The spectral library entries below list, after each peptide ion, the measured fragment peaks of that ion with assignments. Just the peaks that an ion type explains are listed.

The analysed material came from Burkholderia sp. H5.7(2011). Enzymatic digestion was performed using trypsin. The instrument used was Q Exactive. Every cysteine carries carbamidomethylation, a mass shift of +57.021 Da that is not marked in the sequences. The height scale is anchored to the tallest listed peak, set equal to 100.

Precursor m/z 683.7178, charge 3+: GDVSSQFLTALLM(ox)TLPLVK
147.113 15 y(1)
173.056 8 b(2)
187.108 13 int(VS)
211.144 11 int(LP)
246.182 12 y(2)
272.125 10 b(3)
310.213 8 int(PLV)
359.157 12 b(4)
456.319 100 y(4)
569.401 14 y(5)
670.449 39 y(6)
753.484 13 y(7)-CH4SO
817.484 51 y(7)
930.565 33 y(8)
Probability: 0.99

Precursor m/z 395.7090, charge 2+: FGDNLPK
70.066 16 P immonium
84.081 10 K-NH3 immonium
86.097 27 L/I immonium
87.056 4 N immonium
120.081 100 F immonium
129.103 19 y(1)-H2O
130.087 3 y(1)-NH3
147.113 8 y(1)
177.102 5 a(2)
205.097 4 b(2)
226.155 4 y(2)-H2O
244.166 34 y(2)
287.099 7 int(GDN)
471.295 4 y(4)
586.317 4 y(5)
643.341 21 y(6)
Probability: 0.99